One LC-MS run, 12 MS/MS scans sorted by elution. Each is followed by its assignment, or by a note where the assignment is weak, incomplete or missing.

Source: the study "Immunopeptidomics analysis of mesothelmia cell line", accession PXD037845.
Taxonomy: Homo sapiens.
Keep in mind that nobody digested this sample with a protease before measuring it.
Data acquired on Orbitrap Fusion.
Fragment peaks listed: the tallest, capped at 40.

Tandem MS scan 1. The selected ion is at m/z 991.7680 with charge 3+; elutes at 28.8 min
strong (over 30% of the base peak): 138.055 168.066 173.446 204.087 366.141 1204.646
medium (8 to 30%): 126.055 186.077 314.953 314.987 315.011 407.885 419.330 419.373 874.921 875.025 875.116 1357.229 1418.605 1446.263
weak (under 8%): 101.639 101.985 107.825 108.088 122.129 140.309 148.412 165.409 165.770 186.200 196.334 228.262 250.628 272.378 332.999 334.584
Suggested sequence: no confident match

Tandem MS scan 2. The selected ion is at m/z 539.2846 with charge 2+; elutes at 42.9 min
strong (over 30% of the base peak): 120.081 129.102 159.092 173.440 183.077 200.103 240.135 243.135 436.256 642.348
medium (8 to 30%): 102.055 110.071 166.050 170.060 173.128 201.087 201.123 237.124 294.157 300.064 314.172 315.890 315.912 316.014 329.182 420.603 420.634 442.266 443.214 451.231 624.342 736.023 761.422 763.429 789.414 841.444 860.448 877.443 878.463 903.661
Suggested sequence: AQAELEKAFA (likely)
Matched peaks: 237.124 -> y2, 436.256 -> y4, 878.463 -> y8, 200.103 -> b2, 841.444 -> b8, 789.414 -> y7-H2O, 860.448 -> y8-H2O, 183.077 -> b2-NH3, 314.172 -> AEL internal, 329.182 -> EKA internal, 442.266 -> LEKA internal, 443.214 -> AELE internal, 102.055 -> immonium E, 120.081 -> immonium F

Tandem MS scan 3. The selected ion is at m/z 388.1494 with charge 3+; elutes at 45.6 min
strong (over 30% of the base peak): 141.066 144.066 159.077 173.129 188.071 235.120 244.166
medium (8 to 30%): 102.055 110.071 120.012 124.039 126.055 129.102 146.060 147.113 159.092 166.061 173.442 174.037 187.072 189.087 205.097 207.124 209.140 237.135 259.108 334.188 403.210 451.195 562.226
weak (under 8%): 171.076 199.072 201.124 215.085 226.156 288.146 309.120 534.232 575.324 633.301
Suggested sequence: unassigned

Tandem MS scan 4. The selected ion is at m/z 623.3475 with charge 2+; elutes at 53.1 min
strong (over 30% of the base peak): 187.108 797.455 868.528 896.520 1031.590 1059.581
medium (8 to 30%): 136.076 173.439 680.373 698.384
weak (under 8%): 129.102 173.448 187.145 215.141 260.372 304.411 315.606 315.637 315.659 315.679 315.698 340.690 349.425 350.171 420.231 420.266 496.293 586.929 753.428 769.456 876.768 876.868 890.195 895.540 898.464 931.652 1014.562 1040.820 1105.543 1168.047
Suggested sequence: RLPETTVVYPA (probable)
Molecular formula: C57H92N14O17; Mass error: +3.2 ppm; Protein's organism: Homo sapiens
Matched peaks: 187.108 -> y2, 350.171 -> y3, 496.293 -> b4, 698.384 -> b6, 797.455 -> b7, 896.520 -> b8, 1059.581 -> b9, 680.373 -> b6-H2O, 340.690 -> b6-H2O(2+), 769.456 -> a7, 868.528 -> a8, 1031.590 -> a9, 136.076 -> immonium Y

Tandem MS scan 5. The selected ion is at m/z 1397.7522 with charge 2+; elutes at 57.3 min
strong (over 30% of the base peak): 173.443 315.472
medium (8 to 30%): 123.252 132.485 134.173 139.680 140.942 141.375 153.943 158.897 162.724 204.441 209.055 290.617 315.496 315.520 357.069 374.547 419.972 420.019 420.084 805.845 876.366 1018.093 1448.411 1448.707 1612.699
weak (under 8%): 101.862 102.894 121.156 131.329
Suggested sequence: no reliable match

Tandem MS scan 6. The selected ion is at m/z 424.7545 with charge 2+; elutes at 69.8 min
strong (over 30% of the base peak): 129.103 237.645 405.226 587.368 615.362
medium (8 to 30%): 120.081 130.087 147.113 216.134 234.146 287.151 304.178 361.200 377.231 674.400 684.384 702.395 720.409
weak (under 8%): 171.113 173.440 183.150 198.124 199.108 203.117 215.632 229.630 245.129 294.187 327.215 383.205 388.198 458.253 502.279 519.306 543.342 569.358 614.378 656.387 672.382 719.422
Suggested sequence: none found

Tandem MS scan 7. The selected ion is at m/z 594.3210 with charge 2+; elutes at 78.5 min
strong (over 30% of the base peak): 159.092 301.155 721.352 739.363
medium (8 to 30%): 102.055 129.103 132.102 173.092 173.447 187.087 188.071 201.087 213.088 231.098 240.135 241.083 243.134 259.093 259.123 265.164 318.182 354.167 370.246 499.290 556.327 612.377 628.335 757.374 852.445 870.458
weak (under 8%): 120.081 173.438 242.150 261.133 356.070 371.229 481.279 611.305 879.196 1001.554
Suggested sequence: EELEKQIWL (probable)
Molecular formula: C55H86N12O17; Mass error: +3.4 ppm; Protein's organism: Homo sapiens
Matched peaks: 132.102 -> y1, 318.182 -> y2, 259.093 -> b2, 757.374 -> b6, 870.458 -> b7, 241.083 -> b2-H2O, 354.167 -> b3-H2O, 611.305 -> b5-H2O, 739.363 -> b6-H2O, 852.445 -> b7-H2O, 102.055 -> a1, 231.098 -> a2, 242.150 -> QI internal, 243.134 -> EL internal, 370.246 -> KQI internal, 371.229 -> LEK internal, 499.290 -> LEKQ internal, 556.327 -> KQIW internal, 159.092 -> immonium W

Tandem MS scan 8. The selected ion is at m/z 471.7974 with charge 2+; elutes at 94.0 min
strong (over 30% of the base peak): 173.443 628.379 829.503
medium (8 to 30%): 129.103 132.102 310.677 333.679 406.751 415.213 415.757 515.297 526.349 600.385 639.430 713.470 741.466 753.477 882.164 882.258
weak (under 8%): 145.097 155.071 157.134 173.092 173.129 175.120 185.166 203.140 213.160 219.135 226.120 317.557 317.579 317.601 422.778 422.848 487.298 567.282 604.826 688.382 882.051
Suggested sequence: unassigned

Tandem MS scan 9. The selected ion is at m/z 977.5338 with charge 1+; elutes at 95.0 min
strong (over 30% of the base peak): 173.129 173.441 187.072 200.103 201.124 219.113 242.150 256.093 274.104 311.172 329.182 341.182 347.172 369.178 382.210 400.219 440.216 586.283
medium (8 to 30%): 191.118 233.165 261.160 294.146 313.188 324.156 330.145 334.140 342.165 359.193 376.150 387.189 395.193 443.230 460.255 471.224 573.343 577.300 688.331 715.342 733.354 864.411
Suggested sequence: GESLQAFLI (probable)
Molecular formula: C45H72N10O14; Mass error: +3.7 ppm; Protein's organism: Homo sapiens
Matched peaks: 187.072 -> b2, 274.104 -> b3, 387.189 -> b4, 586.283 -> b6, 733.354 -> b7, 369.178 -> b4-H2O, 715.342 -> b7-H2O, 359.193 -> a4, 311.172 -> SLQ-H2O internal, 313.188 -> LQA internal, 329.182 -> SLQ internal, 347.172 -> QAF internal, 400.219 -> SLQA internal, 460.255 -> LQAF internal

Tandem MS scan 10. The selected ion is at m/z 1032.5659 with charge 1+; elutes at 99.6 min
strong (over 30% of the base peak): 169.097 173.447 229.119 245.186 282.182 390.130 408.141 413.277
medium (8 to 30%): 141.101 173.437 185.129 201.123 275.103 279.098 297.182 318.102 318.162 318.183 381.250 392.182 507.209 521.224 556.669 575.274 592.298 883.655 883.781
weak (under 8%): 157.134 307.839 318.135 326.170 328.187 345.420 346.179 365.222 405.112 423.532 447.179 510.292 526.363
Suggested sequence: VEYDLPALL (probable)
Molecular formula: C49H77N9O15; Mass error: +4.6 ppm; Protein's organism: Homo sapiens
Matched peaks: 245.186 -> y2, 413.277 -> y4, 526.363 -> y5, 229.119 -> b2, 392.182 -> b3, 507.209 -> b4, 201.123 -> a2, 282.182 -> LPA internal, 326.170 -> DLP internal, 390.130 -> EYD-H2O internal, 408.141 -> EYD internal, 521.224 -> EYDL internal

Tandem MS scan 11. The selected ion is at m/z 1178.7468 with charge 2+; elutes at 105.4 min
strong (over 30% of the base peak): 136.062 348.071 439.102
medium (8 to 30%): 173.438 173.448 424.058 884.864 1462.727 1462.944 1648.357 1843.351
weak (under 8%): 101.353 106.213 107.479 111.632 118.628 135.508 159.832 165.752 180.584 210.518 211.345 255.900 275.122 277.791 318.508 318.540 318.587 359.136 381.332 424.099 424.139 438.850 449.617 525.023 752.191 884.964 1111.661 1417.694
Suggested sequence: no reliable match

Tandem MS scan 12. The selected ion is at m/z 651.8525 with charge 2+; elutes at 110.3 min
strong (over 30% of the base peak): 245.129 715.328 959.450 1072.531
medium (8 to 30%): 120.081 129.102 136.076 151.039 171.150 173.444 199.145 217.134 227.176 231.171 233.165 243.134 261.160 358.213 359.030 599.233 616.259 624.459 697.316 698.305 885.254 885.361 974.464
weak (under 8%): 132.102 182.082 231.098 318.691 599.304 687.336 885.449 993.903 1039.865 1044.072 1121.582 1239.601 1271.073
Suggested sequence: KEDENVPFLLV (probable)
Molecular formula: C60H95N13O19; Mass error: +2.9 ppm; Protein's organism: Homo sapiens
Matched peaks: 231.171 -> y2, 616.259 -> b5, 715.328 -> b6, 959.450 -> b8, 1072.531 -> b9, 599.233 -> b5-NH3, 697.316 -> b6-H2O, 698.305 -> b6-NH3, 687.336 -> a6, 217.134 -> PF-CO internal, 227.176 -> LL internal, 233.165 -> FL-CO internal, 245.129 -> PF internal, 261.160 -> FL internal, 358.213 -> PFL internal, 120.081 -> immonium F